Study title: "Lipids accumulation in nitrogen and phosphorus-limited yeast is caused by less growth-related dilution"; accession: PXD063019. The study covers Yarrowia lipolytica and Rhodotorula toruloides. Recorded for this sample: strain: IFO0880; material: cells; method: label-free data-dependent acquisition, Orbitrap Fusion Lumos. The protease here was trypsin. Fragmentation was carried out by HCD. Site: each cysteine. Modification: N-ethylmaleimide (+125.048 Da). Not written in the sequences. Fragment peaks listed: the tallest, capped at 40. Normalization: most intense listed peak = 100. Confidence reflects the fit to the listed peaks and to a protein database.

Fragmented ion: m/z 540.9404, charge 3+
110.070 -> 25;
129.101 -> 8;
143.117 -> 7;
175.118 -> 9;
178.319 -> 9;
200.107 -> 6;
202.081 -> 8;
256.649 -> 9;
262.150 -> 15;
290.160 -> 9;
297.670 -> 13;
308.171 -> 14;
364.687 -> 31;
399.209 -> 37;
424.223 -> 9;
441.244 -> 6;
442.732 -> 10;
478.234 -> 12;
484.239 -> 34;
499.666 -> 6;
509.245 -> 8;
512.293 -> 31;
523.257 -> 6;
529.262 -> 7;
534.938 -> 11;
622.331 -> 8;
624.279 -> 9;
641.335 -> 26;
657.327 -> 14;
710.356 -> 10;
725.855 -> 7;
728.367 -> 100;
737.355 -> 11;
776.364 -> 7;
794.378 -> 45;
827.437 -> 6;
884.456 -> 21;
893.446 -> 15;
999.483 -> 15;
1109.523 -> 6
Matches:
1) GLHSNIN[Deamidated]GVSELHSR [99%]
Molecular formula: C67H109N23O24
Precursor error: -1.4 ppm
Intensity explained: 87%
Bonds covered: 12 of 14
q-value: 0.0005
Residues the ladder does not order: G1-L2, S4-N5
Annotated peaks: 110.070: imm(H) | 143.117: a2 | 175.118: y1 | 200.107: y3^2+ | 202.081: int SN | 256.649: y4^2+ | 262.150: y2 | 290.160: b3-H2O | 308.171: b3 | 364.687: y6^2+ | 399.209: y3 | 442.732: y8^2+ | 484.239: y13^3+ | 509.245: b5 | 512.293: y4 | 534.938: p-H2O^3+ | 622.331: b6 | 641.335: y5 | 657.327: y12^2+ | 710.356: y6-H2O | 725.855: y13^2+ | 728.367: y6 | 737.355: b7 | 776.364: b8-H2O | 794.378: b8 | 827.437: y7 | 884.456: y8 | 893.446: b9 | 999.483: y9 | 1109.523: b11